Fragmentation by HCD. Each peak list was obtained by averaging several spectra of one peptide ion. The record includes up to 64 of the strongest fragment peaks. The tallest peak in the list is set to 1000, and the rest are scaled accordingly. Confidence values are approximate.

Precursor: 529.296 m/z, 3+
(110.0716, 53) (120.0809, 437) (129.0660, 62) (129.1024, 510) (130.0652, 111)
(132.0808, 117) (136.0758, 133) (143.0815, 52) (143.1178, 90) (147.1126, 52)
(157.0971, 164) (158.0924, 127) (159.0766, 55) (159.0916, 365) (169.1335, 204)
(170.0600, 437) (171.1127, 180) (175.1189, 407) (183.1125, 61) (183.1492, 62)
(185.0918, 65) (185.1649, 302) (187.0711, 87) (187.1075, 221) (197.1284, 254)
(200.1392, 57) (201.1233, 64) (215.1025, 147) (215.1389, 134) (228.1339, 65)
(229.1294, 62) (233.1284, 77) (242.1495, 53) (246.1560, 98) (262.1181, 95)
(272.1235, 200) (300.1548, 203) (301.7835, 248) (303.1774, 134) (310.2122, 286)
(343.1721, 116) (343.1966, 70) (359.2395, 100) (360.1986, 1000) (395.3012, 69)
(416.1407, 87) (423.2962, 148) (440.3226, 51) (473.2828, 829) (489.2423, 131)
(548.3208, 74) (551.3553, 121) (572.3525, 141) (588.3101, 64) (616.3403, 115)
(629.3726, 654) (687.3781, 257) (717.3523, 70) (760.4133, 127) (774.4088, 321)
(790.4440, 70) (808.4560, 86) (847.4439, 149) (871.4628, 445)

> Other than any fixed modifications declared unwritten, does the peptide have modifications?
None.

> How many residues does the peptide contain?
It contains 16 residues.

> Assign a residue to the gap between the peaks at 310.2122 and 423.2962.
A gap of 113.0840 fits leucine or isoleucine (L/I), residue mass 113.0841.

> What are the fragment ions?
{"175.1189": "y1+ +R", "246.1560": "y2+ +A", "303.1774": "y3+ +G", "360.1986": "y4+ +G", "473.2828": "y5+ +I", "572.3525": "y6+ +V", "629.3726": "y7+ +G", "760.4133": "y8+ +M", "847.4439": "y9+ +S", "197.1284": "b2+ +PV", "310.2122": "b3+ +L", "423.2962": "b4+ +I", "551.3553": "b5+ +Q", "158.0924": "y1-NH3+", "229.1294": "y2-NH3+", "343.1721": "y4-NH3+", "808.4560": "b8-H2O+", "169.1335": "a2+", "395.3012": "a4+", "129.0660": "internal-GA", "129.1024": "internal-GV-CO", "143.1178": "internal-IG-CO", "157.0971": "internal-GV", "171.1127": "internal-IG", "228.1339": "internal-IGG", "242.1495": "internal-IQ", "343.1966": "internal-IQT"}

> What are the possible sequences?
PVLIQTSSMGVIGGAR
Confidence: 0.99